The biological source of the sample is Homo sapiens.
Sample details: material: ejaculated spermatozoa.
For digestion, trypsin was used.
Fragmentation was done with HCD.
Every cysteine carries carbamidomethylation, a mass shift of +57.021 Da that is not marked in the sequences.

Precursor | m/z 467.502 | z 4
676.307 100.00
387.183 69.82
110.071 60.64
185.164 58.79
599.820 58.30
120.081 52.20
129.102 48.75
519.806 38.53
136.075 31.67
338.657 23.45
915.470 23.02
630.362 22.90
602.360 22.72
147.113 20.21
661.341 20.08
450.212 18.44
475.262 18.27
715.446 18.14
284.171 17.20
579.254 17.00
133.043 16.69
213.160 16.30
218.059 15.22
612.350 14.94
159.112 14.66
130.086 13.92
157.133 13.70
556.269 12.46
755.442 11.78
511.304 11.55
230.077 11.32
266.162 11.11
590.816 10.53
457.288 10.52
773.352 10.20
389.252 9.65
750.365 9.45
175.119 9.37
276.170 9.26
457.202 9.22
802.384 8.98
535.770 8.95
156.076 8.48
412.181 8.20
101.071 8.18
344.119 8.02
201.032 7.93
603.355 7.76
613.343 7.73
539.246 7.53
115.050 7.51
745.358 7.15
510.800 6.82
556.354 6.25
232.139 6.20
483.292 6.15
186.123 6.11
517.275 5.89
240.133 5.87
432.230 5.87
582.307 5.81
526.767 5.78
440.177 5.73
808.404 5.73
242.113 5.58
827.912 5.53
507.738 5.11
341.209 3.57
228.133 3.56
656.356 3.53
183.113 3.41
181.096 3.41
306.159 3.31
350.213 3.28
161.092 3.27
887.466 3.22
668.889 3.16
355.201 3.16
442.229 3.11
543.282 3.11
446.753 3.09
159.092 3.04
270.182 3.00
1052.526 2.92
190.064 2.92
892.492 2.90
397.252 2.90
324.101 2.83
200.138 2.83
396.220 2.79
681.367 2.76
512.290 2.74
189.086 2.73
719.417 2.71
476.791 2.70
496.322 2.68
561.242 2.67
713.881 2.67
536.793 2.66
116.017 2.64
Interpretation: LVGGDNLCSGRLEVLHK (99%)
Protein match: CD5 antigen-like (CD5L, O43866); Location: 246-262; Residues whose order the peaks leave open: L1-V2, G4-D5, S9-E13
Assigned peaks:
110.071	immonium H
129.102	y_1-H2O
130.086	y_1-NH3
133.043	immonium C(cam)
147.113	y_1
185.164	a_2
213.160	b_2
230.077	internal-GGD
266.162	y_2-H2O
270.182	b_3
284.171	y_2
344.119	internal-GGDN
397.252	y_3
442.229	b_5
496.322	y_4
510.800	y_9-H2O^2+
519.806	y_9^2+
539.246	b_6-NH3
556.269	b_6
590.816	y_10-H2O^2+
599.820	y_10^2+
656.356	y_11^2+
827.912	y_15^2+